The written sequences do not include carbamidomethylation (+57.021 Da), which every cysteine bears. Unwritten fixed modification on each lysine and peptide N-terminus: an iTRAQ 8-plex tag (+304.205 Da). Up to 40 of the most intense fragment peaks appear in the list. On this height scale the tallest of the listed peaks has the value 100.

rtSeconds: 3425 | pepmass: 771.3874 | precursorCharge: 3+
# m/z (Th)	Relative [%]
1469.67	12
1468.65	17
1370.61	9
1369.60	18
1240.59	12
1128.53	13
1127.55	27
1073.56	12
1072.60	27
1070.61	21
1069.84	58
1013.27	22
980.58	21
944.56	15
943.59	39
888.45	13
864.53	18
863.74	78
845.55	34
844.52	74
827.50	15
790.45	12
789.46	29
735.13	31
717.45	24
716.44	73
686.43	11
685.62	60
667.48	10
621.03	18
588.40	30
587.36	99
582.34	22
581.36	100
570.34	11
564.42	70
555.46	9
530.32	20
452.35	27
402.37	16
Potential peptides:
1. FEPSSQM[Oxidation]IEVQEGQNLR, near certain
Error: -0.8 ppm; Intensity explained: 90%; Cleavages seen: 13 of 16; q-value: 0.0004; Source protein: Nodal modulator 1 (Nomo1, D3ZSA9); Protein positions: 927-943; Neutral mass: 2311.140 Da; Residues whose order the peaks leave open: P3-Q6
Peaks accounted for: {"402.37": "y3", "530.32": "y4", "587.36": "y5", "716.44": "y6", "844.52": "y7", "943.59": "y8", "1072.60": "y9", "452.35": "b1", "581.36": "b2", "980.58": "b6", "1127.55": "b7", "564.42": "b7 2+", "1240.59": "b8", "621.03": "b8 2+", "1369.60": "b9", "685.62": "b9 2+", "1468.65": "b10", "735.13": "b10 2+", "863.74": "b12 2+", "1013.27": "b15 2+", "1069.84": "b16 2+", "570.34": "y5-NH3", "827.50": "y7-NH3", "582.34": "b2 M+1", "588.40": "y5 M+1", "717.45": "y6 M+1", "845.55": "y7 M+1", "944.56": "y8 M+1", "1073.56": "y9 M+1", "1128.53": "b7 M+1", "1370.61": "b9 M+1", "1469.67": "b10 M+1"}

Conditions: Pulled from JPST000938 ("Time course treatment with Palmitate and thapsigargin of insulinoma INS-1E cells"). The sample under study is from Rattus rattus. Rat INS-1E insulinoma cells were treated with palmitate or thapsigargin over a time course (0, 4, 16, 24 h) in biological duplicate, each set labelled with iTRAQ 8-plex. The study maps the beta-cell proteome response to lipotoxicity and ER stress. For digestion, trypsin was used. MS2 spectra: CID, acquired on LTQ Orbitrap Velos. Fragment m/z values are accurate only to about 0.5.